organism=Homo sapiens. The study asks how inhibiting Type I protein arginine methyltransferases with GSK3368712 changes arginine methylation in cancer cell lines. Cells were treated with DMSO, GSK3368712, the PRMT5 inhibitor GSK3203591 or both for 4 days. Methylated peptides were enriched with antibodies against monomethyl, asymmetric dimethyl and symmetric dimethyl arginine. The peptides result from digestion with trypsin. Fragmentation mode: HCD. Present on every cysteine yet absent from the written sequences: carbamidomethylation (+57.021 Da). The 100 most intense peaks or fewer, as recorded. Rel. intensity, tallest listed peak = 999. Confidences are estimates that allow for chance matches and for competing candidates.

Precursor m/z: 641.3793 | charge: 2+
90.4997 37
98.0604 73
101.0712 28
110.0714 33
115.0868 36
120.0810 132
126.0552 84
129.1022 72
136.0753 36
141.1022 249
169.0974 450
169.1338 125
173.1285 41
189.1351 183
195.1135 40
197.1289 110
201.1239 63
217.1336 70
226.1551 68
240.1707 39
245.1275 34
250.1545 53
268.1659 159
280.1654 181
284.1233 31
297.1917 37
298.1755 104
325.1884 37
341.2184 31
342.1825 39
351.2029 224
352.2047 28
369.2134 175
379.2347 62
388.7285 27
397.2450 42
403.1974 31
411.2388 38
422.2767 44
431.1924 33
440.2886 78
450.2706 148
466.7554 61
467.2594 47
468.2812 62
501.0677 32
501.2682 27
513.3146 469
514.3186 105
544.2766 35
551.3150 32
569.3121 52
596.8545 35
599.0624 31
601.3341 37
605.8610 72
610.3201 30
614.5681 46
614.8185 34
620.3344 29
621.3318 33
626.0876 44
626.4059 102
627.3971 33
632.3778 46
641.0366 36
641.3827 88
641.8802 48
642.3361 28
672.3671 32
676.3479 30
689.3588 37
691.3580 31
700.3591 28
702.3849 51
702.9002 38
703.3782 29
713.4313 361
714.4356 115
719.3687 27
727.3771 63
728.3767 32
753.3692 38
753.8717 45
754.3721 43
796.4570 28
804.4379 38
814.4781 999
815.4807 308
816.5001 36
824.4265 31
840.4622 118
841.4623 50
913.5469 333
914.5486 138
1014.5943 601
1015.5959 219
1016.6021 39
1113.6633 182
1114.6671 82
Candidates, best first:
  APVTVTSLPAGVR[Methyl] (confidence 0.99)
Molecular formula: C57H100N16O17
Matched intensity: 72%
Bond coverage: 8 of 12
Protein: Host cell factor 1 (HCFC1, P51610)
Observed mass: 1280.744 Da
Residues whose order the peaks leave open: S7-L8, P9-V12
Assigned peaks: 189.1351: y1; 513.3146: y5; 713.4313: y7; 814.4781: y8; 913.5469: y9; 1014.5943: y10; 1113.6633: y11; 605.8610: y12++; 169.0974: b2; 268.1659: b3; 369.2134: b4; 468.2812: b5; 596.8545: y12-H2O++; 250.1545: b3-H2O; 351.2029: b4-H2O; 450.2706: b5-H2O; 551.3150: b6-H2O; 141.1022: a2; 240.1707: a3; 341.2184: a4; 440.2886: a5; 632.3778: precursor-H2O++; 641.3827: precursor++; 169.1338: int. PV-CO; 173.1285: int. VT-CO; 197.1289: int. PV; 201.1239: int. VT; 280.1654: int. PVT-H2O; 298.1755: int. PVT; 325.1884: int. PAGV; 397.2450: int. PVTV; 352.2047: b4-H2O iso1; 514.3186: y5 iso1; 641.8802: precursor++ iso1; 714.4356: y7 iso1; 815.4807: y8 iso1; 914.5486: y9 iso1; 1015.5959: y10 iso1; 1016.6021: y10 iso2; 1114.6671: y11 iso1